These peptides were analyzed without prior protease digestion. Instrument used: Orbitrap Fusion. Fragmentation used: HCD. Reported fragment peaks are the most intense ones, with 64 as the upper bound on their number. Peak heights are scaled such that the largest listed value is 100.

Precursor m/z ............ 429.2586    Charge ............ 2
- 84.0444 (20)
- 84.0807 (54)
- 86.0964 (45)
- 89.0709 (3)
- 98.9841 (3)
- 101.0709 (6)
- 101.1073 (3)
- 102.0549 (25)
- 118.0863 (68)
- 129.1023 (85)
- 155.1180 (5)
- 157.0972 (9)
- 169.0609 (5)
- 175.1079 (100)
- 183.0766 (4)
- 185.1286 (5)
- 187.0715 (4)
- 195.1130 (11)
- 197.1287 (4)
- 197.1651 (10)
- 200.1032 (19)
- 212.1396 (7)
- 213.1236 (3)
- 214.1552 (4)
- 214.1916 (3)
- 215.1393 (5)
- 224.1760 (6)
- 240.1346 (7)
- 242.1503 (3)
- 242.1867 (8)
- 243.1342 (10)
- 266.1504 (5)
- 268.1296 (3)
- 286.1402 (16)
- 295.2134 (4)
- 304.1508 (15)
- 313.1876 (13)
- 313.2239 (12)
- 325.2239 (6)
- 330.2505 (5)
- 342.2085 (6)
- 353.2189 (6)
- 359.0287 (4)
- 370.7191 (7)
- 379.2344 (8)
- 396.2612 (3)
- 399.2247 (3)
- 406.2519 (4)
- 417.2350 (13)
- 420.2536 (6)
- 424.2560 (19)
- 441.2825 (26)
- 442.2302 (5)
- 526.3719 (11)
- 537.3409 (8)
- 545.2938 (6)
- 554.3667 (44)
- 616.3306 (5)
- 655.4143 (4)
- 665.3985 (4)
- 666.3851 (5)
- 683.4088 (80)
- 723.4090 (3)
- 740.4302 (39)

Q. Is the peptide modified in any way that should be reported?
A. No, nothing to report.

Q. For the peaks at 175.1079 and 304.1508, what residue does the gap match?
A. The gap equals 129.0429 and corresponds to glutamate (E), which has a residue mass of 129.0426.

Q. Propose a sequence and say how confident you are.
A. KLAQIEGV (prob. 0.99)

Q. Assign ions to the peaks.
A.
E-H2O immonium: 84.0444
K-NH3 immonium: 84.0807
L/I immonium: 86.0964
Q immonium: 101.0709
a1: 101.1073
E immonium: 102.0549
y1: 118.0863
y2-H2O: 157.0972
int. EG-H2O: 169.0609
y2: 175.1079
int. LA: 185.1286
int. EG: 187.0715
int. AQ: 200.1032
b4-H2O^2: 212.1396
int. QI-CO: 214.1552
a2: 214.1916
int. IE-CO: 215.1393
b2-H2O: 224.1760
int. QI: 242.1503
b2: 242.1867
int. IE: 243.1342
y3-H2O: 286.1402
b3-H2O: 295.2134
y3: 304.1508
int. LAQ: 313.1876
b3: 313.2239
b6^2: 342.2085
b7^2: 370.7191
y4-H2O: 399.2247
y4: 417.2350
precursor-H2O^2: 420.2536
b4-NH3: 424.2560
b4: 441.2825
int. AQIE: 442.2302
a5: 526.3719
b5-NH3: 537.3409
y5: 545.2938
b5: 554.3667
y6: 616.3306
a6: 655.4143
b6-H2O: 665.3985
b6-NH3: 666.3851
b6: 683.4088
b7-NH3: 723.4090
b7: 740.4302

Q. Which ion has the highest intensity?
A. At m/z 175.1079: y2, corresponding to the last 2 residues (GV), charge 1+.

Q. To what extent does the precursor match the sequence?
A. By calculation the m/z is 429.2582, which means an error of +1.0 ppm.

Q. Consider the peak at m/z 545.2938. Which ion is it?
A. m/z 545.2938 is assigned as y5, that is, the last 5 residues (QIEGV), charge 1+.